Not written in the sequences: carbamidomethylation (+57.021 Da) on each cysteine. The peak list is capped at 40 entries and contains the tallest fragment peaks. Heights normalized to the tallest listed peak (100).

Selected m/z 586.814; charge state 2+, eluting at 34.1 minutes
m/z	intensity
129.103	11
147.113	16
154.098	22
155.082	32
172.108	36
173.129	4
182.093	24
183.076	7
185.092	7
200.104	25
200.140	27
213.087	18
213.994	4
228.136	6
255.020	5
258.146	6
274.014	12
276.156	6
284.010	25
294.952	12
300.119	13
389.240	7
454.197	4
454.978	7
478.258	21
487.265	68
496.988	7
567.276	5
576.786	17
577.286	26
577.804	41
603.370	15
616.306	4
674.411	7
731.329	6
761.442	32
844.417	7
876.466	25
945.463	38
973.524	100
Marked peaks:
147.113 → y1
276.156 → y2
389.240 → y3
603.370 → y5
674.411 → y6
761.442 → y7
876.466 → y8
973.524 → y9
487.265 → y9^2
200.104 → b2
129.103 → y1-H2O
258.146 → y2-H2O
478.258 → y9-H2O^2
182.093 → b2-H2O
183.076 → b2-NH3
172.108 → a2
577.804 → p-H2O^2
185.092 → PD-CO internal
213.087 → PD internal
300.119 → PDS internal
Top hit: QAPDSATLLEK (prob. 99%)
Chemical formula: C50H85N13O19; Monoisotopic mass: 1171.6085 Da; Matched intensity: 64%; Backbone bonds with an ion: 8 of 10; Protein: PHD finger protein 23 (PHF23, Q9BUL5); Residues: 120-130; Protein's organism: Homo sapiens

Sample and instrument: Organism(s): Homo sapiens. Acquired with HCD fragmentation.